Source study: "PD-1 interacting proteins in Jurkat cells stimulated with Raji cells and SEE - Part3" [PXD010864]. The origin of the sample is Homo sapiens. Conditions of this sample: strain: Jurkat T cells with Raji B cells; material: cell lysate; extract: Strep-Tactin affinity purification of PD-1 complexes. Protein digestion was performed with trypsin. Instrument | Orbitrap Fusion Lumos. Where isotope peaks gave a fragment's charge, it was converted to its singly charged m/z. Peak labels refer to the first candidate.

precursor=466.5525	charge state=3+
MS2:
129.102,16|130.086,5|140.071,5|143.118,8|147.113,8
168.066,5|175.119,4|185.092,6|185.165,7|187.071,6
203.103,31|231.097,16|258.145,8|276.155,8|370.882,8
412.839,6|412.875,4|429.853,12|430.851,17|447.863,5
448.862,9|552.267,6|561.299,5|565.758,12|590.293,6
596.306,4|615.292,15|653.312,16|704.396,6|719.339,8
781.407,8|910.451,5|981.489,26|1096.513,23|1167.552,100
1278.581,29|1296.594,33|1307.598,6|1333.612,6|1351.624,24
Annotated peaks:
  1167.552 y10
  1296.594 y11
  203.103 y3^2
  1278.581 y11-H2O
  981.489 y8
  1096.513 y9
  231.097 b2
  129.102 y1-H2O
  653.312 y5
  781.407 y6
  147.113 y1
  258.145 y2-H2O
  276.155 y2
  187.071 AD internal
  552.267 y4
  130.086 y1-NH3
  910.451 y7
Best match: TEADAEKTFEEK (99%)
Mods: none | Theoretical neutral mass: 1396.6358 Da | Precursor error: -0.1 ppm | Species: Homo sapiens | Measured neutral mass: 1396.636 Da